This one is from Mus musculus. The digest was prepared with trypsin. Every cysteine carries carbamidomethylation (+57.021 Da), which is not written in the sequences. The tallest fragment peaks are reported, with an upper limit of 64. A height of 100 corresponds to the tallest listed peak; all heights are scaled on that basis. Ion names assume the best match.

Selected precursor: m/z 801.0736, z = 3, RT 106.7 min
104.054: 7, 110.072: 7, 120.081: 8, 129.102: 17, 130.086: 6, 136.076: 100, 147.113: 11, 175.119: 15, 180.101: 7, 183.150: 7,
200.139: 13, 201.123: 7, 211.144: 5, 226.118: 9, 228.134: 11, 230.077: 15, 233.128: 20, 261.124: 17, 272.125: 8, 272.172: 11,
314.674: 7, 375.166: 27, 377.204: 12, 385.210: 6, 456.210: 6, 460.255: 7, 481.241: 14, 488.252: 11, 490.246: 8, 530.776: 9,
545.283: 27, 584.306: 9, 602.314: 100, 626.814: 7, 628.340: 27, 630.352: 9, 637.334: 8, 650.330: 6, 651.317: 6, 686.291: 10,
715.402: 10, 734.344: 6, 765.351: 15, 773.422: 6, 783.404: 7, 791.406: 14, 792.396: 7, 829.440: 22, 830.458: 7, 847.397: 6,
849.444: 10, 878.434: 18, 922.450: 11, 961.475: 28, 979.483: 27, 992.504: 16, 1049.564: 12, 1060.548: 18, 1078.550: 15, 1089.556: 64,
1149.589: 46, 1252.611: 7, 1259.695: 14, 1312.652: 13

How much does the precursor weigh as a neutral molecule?
That works out to 2400.199 Da: (m/z − 1.00728) × 3.

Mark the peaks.
y1 = 147.113 | y3 = 377.204 | y5 = 602.314 | y6 = 715.402 | y7 = 829.440 | y8 = 992.504 | y9 = 1089.556 | y9++ = 545.283 | y10 = 1252.611 | y10++ = 626.814 | b2 = 228.134 | b6 = 650.330 | b7 = 765.351 | b8 = 878.434 | b9 = 979.483 | b9++ = 490.246 | b10 = 1078.550 | b11 = 1149.589 | b12 = 1312.652 | y1-H2O = 129.102 | y1-NH3 = 130.086 | y3-H2O++ = 180.101 | y5-H2O = 584.306 | b9-H2O = 961.475 | b9-H2O++ = 481.241 | b10-H2O = 1060.548 | b10-H2O++ = 530.776 | a2 = 200.139 | internal-IP-CO = 183.150 | internal-TV = 201.123 | internal-IP = 211.144 | internal-PQ = 226.118 | internal-YP-CO = 233.128 | internal-YP = 261.124 | internal-PYN = 375.166 | internal-PQTE = 456.210 | internal-PYNI = 488.252 | immonium H = 110.072 | immonium Y = 136.076

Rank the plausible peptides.
NLDAVHDITVAYPYNIPQTEK
Probability: 0.99

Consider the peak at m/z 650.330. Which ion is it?
You are looking at b6 at m/z 650.330, which corresponds to the first 6 residues (NLDAVH), charge 1+.

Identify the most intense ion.
The peak at m/z 602.314 is assigned to y5, which represents the last 5 residues (PQTEK), charge 1+.

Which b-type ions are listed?
b2, b6, b7, b8, b9, b10, b11 and b12.